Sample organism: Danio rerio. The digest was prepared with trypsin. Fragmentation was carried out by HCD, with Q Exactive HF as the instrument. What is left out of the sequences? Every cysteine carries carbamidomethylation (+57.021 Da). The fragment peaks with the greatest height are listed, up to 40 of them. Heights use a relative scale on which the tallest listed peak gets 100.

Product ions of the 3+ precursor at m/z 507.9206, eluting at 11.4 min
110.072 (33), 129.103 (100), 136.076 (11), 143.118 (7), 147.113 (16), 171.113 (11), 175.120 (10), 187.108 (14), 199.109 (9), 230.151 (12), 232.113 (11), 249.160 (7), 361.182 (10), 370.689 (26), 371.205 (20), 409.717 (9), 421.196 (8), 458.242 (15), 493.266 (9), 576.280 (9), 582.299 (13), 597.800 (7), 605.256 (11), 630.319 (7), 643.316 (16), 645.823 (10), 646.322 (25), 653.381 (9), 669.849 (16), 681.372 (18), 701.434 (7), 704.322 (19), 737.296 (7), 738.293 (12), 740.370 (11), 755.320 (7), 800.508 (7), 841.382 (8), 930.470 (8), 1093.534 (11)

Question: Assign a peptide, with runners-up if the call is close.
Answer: {"RVDPNVHVEDEGR": "99%"}

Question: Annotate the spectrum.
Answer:
110.072 immonium H
175.120 y1
361.182 y3
371.205 b3
409.717 b7^2+
421.196 y7^2+
576.280 y10^2+
582.299 b5
605.256 y5
681.372 b6
704.322 y6
841.382 y7